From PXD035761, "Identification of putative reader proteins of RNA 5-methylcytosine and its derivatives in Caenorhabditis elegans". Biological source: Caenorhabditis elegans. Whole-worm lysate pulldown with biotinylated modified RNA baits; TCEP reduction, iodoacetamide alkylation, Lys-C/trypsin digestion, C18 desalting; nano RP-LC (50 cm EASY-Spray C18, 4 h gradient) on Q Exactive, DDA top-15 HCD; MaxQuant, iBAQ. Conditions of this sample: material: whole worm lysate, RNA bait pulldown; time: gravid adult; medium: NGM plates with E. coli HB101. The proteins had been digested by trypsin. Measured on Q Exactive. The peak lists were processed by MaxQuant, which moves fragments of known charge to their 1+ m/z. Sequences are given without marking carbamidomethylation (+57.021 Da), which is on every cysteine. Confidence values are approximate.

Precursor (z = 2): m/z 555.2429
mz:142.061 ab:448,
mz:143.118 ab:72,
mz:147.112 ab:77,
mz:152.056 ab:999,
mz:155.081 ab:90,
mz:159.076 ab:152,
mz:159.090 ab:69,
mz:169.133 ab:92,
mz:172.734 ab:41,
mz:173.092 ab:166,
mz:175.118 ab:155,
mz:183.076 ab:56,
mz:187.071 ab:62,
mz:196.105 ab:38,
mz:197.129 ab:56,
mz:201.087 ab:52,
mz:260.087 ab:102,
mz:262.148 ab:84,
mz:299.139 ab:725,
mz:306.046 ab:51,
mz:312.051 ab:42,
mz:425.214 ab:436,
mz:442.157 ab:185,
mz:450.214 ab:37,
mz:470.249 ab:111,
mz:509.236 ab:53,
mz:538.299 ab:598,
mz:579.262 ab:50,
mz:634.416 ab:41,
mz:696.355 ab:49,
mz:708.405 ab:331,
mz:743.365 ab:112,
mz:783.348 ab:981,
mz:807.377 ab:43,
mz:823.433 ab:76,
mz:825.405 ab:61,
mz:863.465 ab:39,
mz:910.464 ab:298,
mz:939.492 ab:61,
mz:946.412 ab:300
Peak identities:
- y1 +K, 147.112
- y4 +STD, 450.214
- y5 +E, 579.262
- y7 +GF, 783.348
- y8 +Y, 946.412
- a2, 299.139
Top candidate: YYGFESTDK (99%)
Mods: none | Molecular formula: C51H68N10O18 | Monoisotopic mass: 1108.4713 Da | Precursor error: -0.1 ppm | Cleavages seen: 5 of 8 | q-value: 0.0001 | From protein: Maternal embryonic leucine zipper kinase (pig-1, U4PR86) | Species: Caenorhabditis elegans | Measured neutral mass: 1108.471 Da | Order not fixed by the main ion series: G3-F4, S6-D8